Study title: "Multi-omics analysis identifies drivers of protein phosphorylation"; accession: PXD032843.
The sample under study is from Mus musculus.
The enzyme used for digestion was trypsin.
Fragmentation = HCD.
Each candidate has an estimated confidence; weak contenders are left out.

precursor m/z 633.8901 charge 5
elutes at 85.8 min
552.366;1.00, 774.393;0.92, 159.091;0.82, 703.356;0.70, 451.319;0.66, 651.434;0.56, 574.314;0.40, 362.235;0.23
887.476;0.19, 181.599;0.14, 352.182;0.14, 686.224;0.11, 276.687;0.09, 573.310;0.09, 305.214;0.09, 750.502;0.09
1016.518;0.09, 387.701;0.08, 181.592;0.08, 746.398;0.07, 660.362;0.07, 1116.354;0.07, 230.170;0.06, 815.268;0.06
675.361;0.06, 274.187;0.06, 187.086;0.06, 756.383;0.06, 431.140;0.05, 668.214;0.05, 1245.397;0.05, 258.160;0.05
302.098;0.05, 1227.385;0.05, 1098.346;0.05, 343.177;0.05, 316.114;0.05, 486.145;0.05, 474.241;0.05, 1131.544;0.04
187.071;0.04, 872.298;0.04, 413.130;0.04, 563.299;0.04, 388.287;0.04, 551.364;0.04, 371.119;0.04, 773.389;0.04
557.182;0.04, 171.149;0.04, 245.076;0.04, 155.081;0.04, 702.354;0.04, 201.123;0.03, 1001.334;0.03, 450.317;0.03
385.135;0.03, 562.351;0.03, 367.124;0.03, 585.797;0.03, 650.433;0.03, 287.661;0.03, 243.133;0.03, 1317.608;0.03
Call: (tmtpro)-GPDEAIEDGEEGS(ph)EDDAEWVVTK(tmtpro)
ID confidence: 99%
Molecular formula: C119[13C]14H204N27[15N]4O55P; Calculated mass: 3164.4208 Da; Error: -2.1 ppm; Intensity explained: 75%; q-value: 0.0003; Protein's organism: Mus musculus; Observed mass: 3164.414 Da
Fragment annotation: 159.091 -> imm(W), 187.071 -> GE internal, 201.123 -> VT internal, 243.133 -> IE internal, 245.076 -> DE internal, 276.687 -> y2 2+, 302.098 -> EDG internal, 305.214 -> whole tag, 316.114 -> DEA internal, 362.235 -> b1, 431.140 -> EDGE internal, 451.319 -> y1, 552.366 -> y2, 574.314 -> b3, 651.434 -> y3, 675.361 -> a4, 703.356 -> b4, 746.398 -> a5, 750.502 -> y4, 756.383 -> b5-H2O, 774.393 -> b5, 887.476 -> b6, 1016.518 -> b7, 1131.544 -> b8, 1317.608 -> b10